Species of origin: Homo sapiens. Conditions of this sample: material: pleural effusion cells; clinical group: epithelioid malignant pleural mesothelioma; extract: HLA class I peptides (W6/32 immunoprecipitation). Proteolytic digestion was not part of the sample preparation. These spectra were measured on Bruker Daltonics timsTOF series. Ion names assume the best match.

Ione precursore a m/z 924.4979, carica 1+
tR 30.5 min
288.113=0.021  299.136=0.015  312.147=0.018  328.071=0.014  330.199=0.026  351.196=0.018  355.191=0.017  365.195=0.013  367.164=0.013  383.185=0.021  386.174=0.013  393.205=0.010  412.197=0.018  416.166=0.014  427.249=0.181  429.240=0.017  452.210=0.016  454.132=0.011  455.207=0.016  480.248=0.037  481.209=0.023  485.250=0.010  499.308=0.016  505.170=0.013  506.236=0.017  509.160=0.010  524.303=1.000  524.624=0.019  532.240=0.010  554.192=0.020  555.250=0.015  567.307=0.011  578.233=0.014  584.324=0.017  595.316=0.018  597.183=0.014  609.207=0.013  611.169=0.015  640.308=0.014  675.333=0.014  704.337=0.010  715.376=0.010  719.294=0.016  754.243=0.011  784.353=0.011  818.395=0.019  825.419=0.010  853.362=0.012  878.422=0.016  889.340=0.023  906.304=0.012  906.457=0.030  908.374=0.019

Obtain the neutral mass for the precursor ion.
923.491 Da, the result of (m/z minus 1.00728) times 1.

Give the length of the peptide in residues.
It contains 9 residues.

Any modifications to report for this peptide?
No, nothing to report.

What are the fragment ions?
b3 at 288.11, y3 at 330.20, b4-H2O at 383.19, internal PPPT at 393.21, y4 at 427.25, b5-H2O at 480.25, y5 at 524.30, a6 at 567.31, b6 at 595.32

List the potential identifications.
- AESLPPPTL: 99%

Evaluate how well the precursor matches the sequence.
theoretical_mz=924.5037; error=-6.2 ppm.

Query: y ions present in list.
y3, y4 and y5.